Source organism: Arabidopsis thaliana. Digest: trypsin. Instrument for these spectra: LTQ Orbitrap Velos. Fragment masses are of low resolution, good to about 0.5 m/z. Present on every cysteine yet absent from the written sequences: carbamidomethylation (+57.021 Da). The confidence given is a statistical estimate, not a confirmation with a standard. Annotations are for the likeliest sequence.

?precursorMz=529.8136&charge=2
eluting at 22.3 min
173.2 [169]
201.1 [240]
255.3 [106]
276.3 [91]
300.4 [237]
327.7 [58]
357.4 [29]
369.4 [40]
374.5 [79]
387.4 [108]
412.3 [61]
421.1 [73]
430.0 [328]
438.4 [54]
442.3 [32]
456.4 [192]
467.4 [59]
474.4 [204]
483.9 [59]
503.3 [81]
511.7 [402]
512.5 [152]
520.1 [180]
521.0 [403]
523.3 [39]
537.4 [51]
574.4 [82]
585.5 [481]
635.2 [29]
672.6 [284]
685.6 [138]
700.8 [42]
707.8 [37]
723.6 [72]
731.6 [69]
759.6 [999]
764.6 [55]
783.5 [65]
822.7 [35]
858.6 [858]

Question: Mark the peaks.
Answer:
  276.3 y(2) +TR
  585.5 y(5) +PLV
  672.6 y(6) +S
  759.6 y(7) +S
  858.6 y(8) +V
  430.0 y(8)²⁺
  201.1 b(2) +SL
  300.4 b(3) +V
  387.4 b(4) +S
  474.4 b(5) +S
  783.5 b(8) +PLV
  357.4 y(3)-H2O
  369.4 b(4)-H2O
  456.4 b(5)-H2O
  173.2 a(2)
  521.0 precursor-H2O²⁺

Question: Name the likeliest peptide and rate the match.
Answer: SLVSSPLVTR, 99%

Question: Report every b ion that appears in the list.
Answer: b2, b3, b4, b5 and b8.